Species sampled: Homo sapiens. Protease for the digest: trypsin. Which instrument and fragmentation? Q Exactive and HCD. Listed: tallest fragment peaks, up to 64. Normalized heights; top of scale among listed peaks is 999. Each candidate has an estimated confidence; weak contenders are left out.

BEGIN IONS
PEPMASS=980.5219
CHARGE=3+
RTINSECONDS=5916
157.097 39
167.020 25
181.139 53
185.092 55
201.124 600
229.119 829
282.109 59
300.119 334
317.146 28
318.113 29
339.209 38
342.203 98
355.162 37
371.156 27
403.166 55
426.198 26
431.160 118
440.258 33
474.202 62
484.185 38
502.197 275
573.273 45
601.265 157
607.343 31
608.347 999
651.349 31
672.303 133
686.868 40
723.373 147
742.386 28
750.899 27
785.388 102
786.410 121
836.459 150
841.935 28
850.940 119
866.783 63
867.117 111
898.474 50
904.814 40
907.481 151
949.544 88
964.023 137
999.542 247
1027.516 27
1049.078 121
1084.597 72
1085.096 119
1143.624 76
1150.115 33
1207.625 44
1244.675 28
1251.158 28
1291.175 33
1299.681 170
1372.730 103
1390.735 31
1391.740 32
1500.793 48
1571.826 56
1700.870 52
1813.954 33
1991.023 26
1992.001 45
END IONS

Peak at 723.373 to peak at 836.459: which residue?
Subtraction gives 113.086, which matches the residue mass of leucine or isoleucine (L/I) (113.084).

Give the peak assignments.
181.14  y1 +R[Label:13C(6)]
339.21  y3 +SA
440.26  y4 +T
608.35  y6 +PA
723.37  y7 +D
836.46  y8 +I
949.54  y9 +I
1143.62  y11 +GH
1244.68  y12 +T
651.35  y13^2 +G
1372.73  y14 +A
686.87  y14^2
1500.79  y15 +Q
750.90  y15^2
1571.83  y16 +A
786.41  y16^2
1700.87  y17 +E
850.94  y17^2
1813.95  y18 +L
907.48  y18^2
964.02  y19^2 +L
999.54  y20^2 +A
1049.08  y21^2 +V
1084.60  y22^2 +A
1150.12  y23^2 +M
1207.63  y24^2 +D
1299.68  y26^2 +PS
866.78  y26^3
229.12  b2 +DL
342.20  b3 +L
742.39  y15-NH3^2
841.94  y17-H2O^2
898.47  y18-H2O^2
201.12  a2
157.10  int. PS-CO
185.09  int. PS
282.11  int. PSD-H2O
300.12  int. PSD
318.11  int. DMA
431.16  int. PSDM
502.20  int. PSDMA
601.27  int. PSDMAV
867.12  y26^3+i
1085.10  y22^2+i

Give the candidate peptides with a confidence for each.
DLLPSDMAVALLEAQAGTGHIIDPATSAR[Label:13C(6)] (high, 90%)